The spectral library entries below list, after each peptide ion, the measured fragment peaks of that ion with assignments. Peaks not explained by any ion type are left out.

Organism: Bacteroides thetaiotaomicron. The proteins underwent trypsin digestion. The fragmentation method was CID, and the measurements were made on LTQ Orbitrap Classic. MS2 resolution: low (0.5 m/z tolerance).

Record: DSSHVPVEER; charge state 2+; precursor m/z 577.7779
304.23|14% y2 / 399.34|2% a4 / 409.22|3% b4-H2O
427.22|14% b4 / 433.48|11% y7++ / 477.00|6% y8++
498.28|12% a5 / 508.32|6% b5-H2O / 509.39|3% b5-H2O 13C
520.56|15% y9++ / 526.27|57% b5 / 527.44|15% b5 13C
568.69|36% precursor-H2O++ / 629.41|100% y5 / 630.39|22% y5 13C
728.45|19% y6 / 729.48|5% y6 13C / 851.44|12% b8
852.52|3% b8 13C / 980.47|2% b9
ID confidence: 90%

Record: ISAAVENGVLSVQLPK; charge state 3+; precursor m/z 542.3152
244.23|29% y2 / 315.20|30% a4 / 357.38|25% y3
371.73|24% b8++ / 392.89|65% y7++ / 421.21|32% b9++
442.35|26% y8++ or b5 / 477.66|48% b10++ / 485.15|43% y4
512.38|30% b11-H2O++ / 527.61|50% y10++ / 561.87|39% b12-H2O++
641.84|23% y12++ / 671.52|65% y6 / 691.29|72% b14++
704.01|40% y14-H2O++ / 712.90|24% y14++ / 742.34|54% b8
784.64|100% y7 / 841.36|66% b9
ID confidence: 99%

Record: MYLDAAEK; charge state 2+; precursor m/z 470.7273
259.13|3% y2-NH3 / 267.16|44% a2 / 277.18|3% b2-H2O
295.06|32% b2 / 347.24|1% y3 / 408.13|8% b3
418.27|4% y4 / 523.26|2% b4 / 533.31|16% y5
646.40|100% y6 / 809.44|29% y7 / 810.43|2% y7 13C
ID confidence: 99%

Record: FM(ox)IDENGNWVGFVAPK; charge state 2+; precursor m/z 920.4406
315.33|43% y3 / 618.41|100% y6 / 717.52|43% y7
903.62|68% y8 / 911.41|64% precursor-H2O++ / 1074.67|34% y10
1075.53|21% y10 13C / 1106.40|27% b9-NH3 / 1123.50|24% b9
1188.67|53% y11 / 1189.70|24% y11 13C / 1222.47|40% b10
1223.41|20% b10 13C / 1317.63|29% y12 / 1432.73|38% y13
1507.75|25% b13-H2O / 1525.54|62% b13 / 1526.58|35% b13 13C
1545.79|54% y14 / 1546.86|27% y14 13C / 1596.63|71% b14
1597.75|38% b14 13C
ID confidence: 99%

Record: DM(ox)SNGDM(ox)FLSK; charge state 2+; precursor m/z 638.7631
234.20|14% y2 / 263.10|11% b2 / 347.32|7% y3
581.51|6% y10++ / 629.73|100% precursor-H2O++ / 813.39|17% y7
927.49|12% y8 / 997.47|7% y9-NH3 / 1014.53|48% y9
1015.57|8% y9 13C / 1025.32|10% b9-H2O / 1043.41|15% b9
1130.37|7% b10
ID confidence: 99%

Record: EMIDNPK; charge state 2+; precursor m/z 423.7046
243.00|10% b2-H2O / 244.21|14% y2 / 261.13|1% b2
293.76|11% y5++ / 358.29|20% y3 / 414.74|100% precursor-H2O++
455.30|2% y4-H2O / 471.21|12% b4-H2O / 473.32|57% y4
585.18|10% b5-H2O / 586.40|25% y5
ID confidence: 99%